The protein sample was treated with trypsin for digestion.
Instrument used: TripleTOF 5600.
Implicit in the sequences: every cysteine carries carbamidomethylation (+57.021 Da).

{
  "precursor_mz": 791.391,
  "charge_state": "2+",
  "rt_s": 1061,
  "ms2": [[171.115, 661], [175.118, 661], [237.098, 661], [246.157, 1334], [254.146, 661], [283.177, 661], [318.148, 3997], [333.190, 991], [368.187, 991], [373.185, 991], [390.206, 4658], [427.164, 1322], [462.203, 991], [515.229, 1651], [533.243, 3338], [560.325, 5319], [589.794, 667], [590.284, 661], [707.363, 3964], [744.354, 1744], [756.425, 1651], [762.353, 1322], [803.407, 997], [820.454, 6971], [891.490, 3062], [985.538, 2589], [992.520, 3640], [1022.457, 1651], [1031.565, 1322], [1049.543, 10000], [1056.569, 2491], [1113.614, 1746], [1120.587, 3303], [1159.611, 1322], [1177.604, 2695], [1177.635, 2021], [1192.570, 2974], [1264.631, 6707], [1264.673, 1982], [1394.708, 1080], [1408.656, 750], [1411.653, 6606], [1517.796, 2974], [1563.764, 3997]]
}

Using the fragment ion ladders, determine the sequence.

At charge 2+, a precursor m/z of 791.391 gives a neutral mass of 1580.767 Da.

y ions: C-terminus first, starting mass water plus a proton (19.018):
y1 175.118: +156.100 = R
y2 246.157: +71.039 = A
y3 333.190: +87.033 = S
y4 390.206: +57.016 = G
y6 560.325: +170.119 = maybe A + V, or G + L/I; order not shown
y7 707.363: +147.038 = M(+15.99)
y? 992.520: +285.157 = maybe E + R, or V + W; order not shown
y? 1049.543: +57.023 = G
y? 1120.587: +71.044 = A
y? 1177.604: +57.017 = G
y? 1264.631: +87.027 = S
y? 1411.653: +147.022 = M(+15.99)
What remains between the final y ion and the whole peptide (MH+)? 170.12 = maybe A + V, or G + L/I; order not shown

b series, reading in from the N-terminus, initial value a proton (1.007):
b2 171.115: +170.108 = maybe A + V, or G + L/I; order not shown
b3 318.148: +147.033 = M(+15.99)
b5 462.203: +144.055 = maybe G + S; order not shown
b6 533.243: +71.040 = A
b? 762.353: +229.110 = maybe Q + T; order not shown
b? 1022.457: +260.104 = maybe L/I + M(+15.99), or P + Y; order not shown
b? 1192.570: +170.113 = maybe A + V, or G + L/I; order not shown

b 762.353 plus y 992.520 differs from the neutral mass plus two protons by 172.09 = maybe A + T; order not shown
b 762.353 plus y 707.363 differs from the neutral mass plus two protons by 113.07 = L/I

The steps fix [170.108 Da]M[Oxidation]SGAG[172.09 Da]LM[Oxidation][170.113 Da]GSAR, where a mass stands for residues that they leave open. Any L could be I.

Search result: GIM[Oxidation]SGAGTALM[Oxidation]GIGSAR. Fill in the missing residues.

- GI: calculated 170.106, observed 170.108
- TA: calculated 172.085, observed 172.09
- GI: calculated 170.106, observed 170.113
Whole peptide: calculated 1580.765 Da, measured 1580.767.

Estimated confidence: almost certain
Peak identities: 1049.543 y11, 1264.631 y14, 1411.653 y15, 560.325 y6, 390.206 y4, 318.148 b3, 707.363 y7, 992.520 y10, 533.243 b6, 1120.587 y12, 1192.570 b13, 1177.604 y13, 515.229 b6-H2O, 1022.457 b11, 246.157 y2, 762.353 b9, 1159.611 y13-H2O, 803.407 y8-NH3, 333.190 y3, 373.185 y4-NH3, 462.203 b5, 171.115 b2, 175.118 y1